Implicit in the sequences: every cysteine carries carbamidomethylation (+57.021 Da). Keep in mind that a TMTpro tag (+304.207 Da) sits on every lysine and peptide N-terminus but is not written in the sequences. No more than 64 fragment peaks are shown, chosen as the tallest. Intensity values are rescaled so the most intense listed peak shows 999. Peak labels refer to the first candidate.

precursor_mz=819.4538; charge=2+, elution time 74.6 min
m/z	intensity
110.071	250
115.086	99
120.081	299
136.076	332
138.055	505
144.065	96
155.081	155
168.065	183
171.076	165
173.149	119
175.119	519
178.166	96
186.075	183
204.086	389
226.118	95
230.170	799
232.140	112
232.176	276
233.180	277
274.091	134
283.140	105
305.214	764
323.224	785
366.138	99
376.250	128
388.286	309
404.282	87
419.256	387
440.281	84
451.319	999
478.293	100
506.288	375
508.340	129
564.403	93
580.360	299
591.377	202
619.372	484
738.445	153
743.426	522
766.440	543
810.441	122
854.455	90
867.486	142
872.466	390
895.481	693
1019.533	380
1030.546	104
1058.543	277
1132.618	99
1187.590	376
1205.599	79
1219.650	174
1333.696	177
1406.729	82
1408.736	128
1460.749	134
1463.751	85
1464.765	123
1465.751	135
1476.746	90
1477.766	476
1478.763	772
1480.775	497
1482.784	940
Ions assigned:
| m/z | ion |
|---|---|
| 451.319 | y1 +K |
| 580.360 | y2 +Q(deam) |
| 743.426 | y3 +Y |
| 872.466 | y4 +E |
| 1019.533 | y5 +F |
| 1132.618 | y6 +L |
| 1219.650 | y7 +S |
| 419.256 | b1 +N |
| 506.288 | b2 +S |
| 619.372 | b3 +L |
| 766.440 | b4 +F |
| 895.481 | b5 +E |
| 1058.543 | b6 +Y |
| 1187.590 | b7 +Q(deam) |
| 854.455 | y4-18 |
| 478.293 | a2 |
| 591.377 | a3 |
| 738.445 | a4 |
| 867.486 | a5 |
| 1030.546 | a6 |
| 810.441 | precursor-18(2+) |
| 120.081 | immonium F |
| 136.076 | immonium Y |
| 305.214 | cleaved tag |
Peptide: NSLFEYQ(deam)K, 99%
PTMs: deamidation on Q7 | Chemical formula: C63[13C]14H118N12[15N]4O22 | Explained intensity: 45% | Bonds covered: 7 of 7 | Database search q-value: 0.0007 | Protein match: Fibrinogen alpha chain (FGA, P02671) | Protein positions: 90-97 | Organism: Homo sapiens | Measured neutral mass: 1636.893 Da

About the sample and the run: Taxon: Homo sapiens. The enzyme used for digestion was trypsin. Fragmentation: HCD; instrument: Orbitrap Exploris 480.